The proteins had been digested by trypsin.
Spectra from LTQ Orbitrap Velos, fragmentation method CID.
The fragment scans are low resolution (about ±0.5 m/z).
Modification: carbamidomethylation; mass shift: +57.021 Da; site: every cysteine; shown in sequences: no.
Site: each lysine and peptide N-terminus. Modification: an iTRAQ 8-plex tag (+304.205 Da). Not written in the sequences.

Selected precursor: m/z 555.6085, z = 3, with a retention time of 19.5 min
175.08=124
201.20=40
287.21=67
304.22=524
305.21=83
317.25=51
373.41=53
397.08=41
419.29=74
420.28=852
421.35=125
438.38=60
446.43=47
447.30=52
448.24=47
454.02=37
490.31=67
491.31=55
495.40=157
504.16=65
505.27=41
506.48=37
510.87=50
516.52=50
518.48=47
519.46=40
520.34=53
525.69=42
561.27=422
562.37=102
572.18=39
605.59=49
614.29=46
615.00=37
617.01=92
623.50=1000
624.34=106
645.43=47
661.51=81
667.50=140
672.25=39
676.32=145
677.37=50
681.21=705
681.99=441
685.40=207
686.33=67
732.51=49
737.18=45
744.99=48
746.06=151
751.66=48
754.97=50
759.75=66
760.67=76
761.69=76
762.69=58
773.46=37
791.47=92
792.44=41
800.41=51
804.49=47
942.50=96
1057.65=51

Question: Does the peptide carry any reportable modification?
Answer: Modifications to report: none.

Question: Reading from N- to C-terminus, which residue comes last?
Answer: Arginine [R].

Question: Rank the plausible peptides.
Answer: DLQGRDDAGEER [firm, 99%]

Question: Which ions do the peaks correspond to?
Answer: {"y1 +R": 175.08, "y2 +E": 304.22, "y4 +GE": 490.31, "y5 +A": 561.27, "y6 +D": 676.32, "y7 +D": 791.47, "y11²⁺": 623.50, "b1 +D": 420.28, "b3 +LQ": 661.51, "b6²⁺ +GRD": 495.40, "b9²⁺ +DAG": 617.01, "b10²⁺ +E": 681.21, "b11²⁺ +E": 746.06, "y2-NH3": 287.21, "b1+i": 421.35, "y5+i": 562.37, "y6+i": 677.37, "y7+i": 792.44}

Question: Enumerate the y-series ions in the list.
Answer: y1, y2, y4, y5, y6, y7 and y11.

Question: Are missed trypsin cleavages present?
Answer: After R5; 1 in total.

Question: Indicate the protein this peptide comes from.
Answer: Myosin heavy chain 14 (Myh14, A0A8I6A9A3, Rattus norvegicus), residues 1641 to 1652.

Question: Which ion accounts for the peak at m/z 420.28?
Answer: m/z 420.28, ion b1, the first residue (D), charge 1+.